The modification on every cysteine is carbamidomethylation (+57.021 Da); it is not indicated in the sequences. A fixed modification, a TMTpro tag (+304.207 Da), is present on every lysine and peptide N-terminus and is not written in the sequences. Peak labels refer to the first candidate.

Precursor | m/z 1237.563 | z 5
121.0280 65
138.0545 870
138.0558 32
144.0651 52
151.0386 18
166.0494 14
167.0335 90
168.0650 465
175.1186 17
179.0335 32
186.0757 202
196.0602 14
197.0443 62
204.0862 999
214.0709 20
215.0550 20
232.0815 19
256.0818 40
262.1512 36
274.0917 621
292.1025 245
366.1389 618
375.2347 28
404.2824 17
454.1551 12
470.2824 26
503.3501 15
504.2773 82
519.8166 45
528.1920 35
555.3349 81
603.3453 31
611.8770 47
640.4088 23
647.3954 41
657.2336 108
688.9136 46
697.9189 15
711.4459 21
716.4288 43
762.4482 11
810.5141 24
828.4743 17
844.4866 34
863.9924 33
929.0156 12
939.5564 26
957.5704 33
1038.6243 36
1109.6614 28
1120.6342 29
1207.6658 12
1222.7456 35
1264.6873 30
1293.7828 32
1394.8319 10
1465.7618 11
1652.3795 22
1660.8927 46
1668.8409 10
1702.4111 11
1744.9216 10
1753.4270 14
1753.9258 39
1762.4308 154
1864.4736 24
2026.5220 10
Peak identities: 175.1186 = y1 +R | 262.1512 = y2 +S | 375.2347 = y3 +I | 504.2773 = y4 +E | 603.3453 = y5 +V | 716.4288 = y6 +L | 844.4866 = y7 +Q | 957.5704 = y8 +L | 1120.6342 = y9 +Y | 1207.6658 = y10 +S | 1264.6873 = y11 +G | 1465.7618 = y13 +SN | 404.2824 = b1 +V | 503.3501 = b2 +V | 640.4088 = b3 +H | 711.4459 = b4 +A | 810.5141 = b5 +V | 939.5564 = b6 +E | 470.2824 = b6²⁺ | 1038.6243 = b7 +V | 519.8166 = b7²⁺ | 1109.6614 = b8 +A | 555.3349 = b8²⁺ | 1222.7456 = b9 +L | 611.8770 = b9²⁺ | 1293.7828 = b10 +A | 647.3954 = b10²⁺ | 1394.8319 = b11 +T | 697.9189 = b11²⁺ | 828.4743 = b13²⁺ +FN | 863.9924 = b14²⁺ +A | 688.9136 = b11-H2O²⁺ | 762.4482 = b12-H2O²⁺ | 138.0545 = HexNAc fragment oxonium | 144.0651 = HexNAc fragment oxonium | 168.0650 = HexNAc-2H2O oxonium | 186.0757 = HexNAc-H2O oxonium | 204.0862 = HexNAc oxonium | 274.0917 = NeuAc-H2O oxonium | 292.1025 = NeuAc oxonium | 366.1389 = HexHexNAc oxonium | 528.1920 = Hex2HexNAc oxonium | 657.2336 = HexHexNAcNeuAc oxonium | 1660.8927 = Y0²⁺ | 1762.4308 = Y1²⁺
Likeliest peptide: VVHAVEVALATFNAESN[Glycan:HexNAc5Hex6NeuAc3]GSYLQLVEISR via the M+2 peak, probable, 90%
Mods: an N-glycan of composition HexNAc5Hex6NeuAc3 on N17
Backbone bonds with an ion: 25 of 27
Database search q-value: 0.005
Protein: Alpha-2-HS-glycoprotein (AHSG, P12763)
Position in protein: 160-187
Organism: Bos taurus
Measured neutral mass: 6182.779 Da (M+2 peak)

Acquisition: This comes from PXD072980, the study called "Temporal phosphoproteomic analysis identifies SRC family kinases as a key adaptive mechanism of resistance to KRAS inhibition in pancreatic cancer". In terms of species, the sample is from Homo sapiens. Sample conditions: strain: SW1990; material: pancreatic cancer cells. The proteins underwent trypsin digestion. Setup: Orbitrap Exploris 480, HCD.